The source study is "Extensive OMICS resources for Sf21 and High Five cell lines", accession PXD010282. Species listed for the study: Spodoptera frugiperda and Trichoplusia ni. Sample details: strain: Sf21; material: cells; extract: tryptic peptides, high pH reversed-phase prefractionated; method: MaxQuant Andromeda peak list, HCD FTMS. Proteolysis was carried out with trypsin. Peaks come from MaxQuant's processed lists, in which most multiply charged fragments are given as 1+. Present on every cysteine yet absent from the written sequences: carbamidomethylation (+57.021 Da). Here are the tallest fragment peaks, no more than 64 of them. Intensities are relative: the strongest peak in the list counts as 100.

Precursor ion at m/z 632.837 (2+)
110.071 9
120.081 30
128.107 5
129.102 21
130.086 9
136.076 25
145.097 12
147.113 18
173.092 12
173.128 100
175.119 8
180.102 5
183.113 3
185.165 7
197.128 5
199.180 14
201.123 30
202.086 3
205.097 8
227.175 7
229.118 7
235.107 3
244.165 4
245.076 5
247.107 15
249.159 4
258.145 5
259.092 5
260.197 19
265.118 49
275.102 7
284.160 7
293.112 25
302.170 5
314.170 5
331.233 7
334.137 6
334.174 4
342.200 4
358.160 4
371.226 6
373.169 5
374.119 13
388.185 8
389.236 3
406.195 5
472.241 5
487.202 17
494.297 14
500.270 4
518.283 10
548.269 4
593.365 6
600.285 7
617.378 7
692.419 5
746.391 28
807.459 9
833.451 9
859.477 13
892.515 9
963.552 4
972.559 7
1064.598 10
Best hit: EYLILDEEIK (0.50); alternatively EYLILDEELK (0.50)
Precursor neutral mass: 1263.659 Da
Interpreted peaks for the first candidate:
* 147.113 = y1
* 260.197 = y2
* 389.236 = y3
* 518.283 = y4
* 746.391 = y6
* 859.477 = y7
* 972.559 = y8
* 293.112 = b2
* 406.195 = b3
* 129.102 = y1-H2O
* 130.086 = y1-NH3
* 371.226 = y3-H2O
* 500.270 = y4-H2O
* 275.102 = b2-H2O
* 388.185 = b3-H2O
* 265.118 = a2
* 342.200 = int. ILD
* 358.160 = int. LDE
* 374.119 = int. DEE
* 487.202 = int. LDEE
* 136.076 = imm Y